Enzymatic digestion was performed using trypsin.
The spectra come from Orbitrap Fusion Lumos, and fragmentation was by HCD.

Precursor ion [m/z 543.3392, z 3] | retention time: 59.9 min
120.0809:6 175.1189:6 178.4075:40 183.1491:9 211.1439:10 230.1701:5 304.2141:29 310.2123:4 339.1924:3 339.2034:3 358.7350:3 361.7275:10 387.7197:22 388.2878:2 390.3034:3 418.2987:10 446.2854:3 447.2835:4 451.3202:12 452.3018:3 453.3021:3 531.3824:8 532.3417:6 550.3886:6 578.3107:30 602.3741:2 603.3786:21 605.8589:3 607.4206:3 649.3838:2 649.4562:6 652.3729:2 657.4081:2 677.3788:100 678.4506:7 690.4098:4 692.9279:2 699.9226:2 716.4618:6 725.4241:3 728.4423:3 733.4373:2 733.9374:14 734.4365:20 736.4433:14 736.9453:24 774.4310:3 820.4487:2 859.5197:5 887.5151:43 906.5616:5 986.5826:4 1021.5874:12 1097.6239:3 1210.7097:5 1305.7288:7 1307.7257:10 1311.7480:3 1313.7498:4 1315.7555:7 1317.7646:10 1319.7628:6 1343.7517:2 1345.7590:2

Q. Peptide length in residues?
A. The peptide is 8 residues long.

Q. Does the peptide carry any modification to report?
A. Yes, report a TMTpro tag on the N-terminus and a TMTpro tag on K7.

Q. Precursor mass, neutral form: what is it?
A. 1626.996 Da, the result of (m/z minus 1.00728) times 3.

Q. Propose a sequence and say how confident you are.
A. [TMTpro]-ILFLDDK[TMTpro]R (99%)

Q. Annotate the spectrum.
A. 175.1189 is y1 +R, 607.4206 is y2 +K[TMTpro], 304.2141 is y2^2, 361.7275 is y3^2 +D, 1097.6239 is y6 +FLD, 1210.7097 is y7 +L, 605.8589 is y7^2, 418.2987 is b1 +[TMTpro]-I, 531.3824 is b2 +L, 678.4506 is b3 +F, 906.5616 is b5 +LD, 1021.5874 is b6 +D, 820.4487 is y4-NH3, 390.3034 is a1, 120.0809 is Imm-F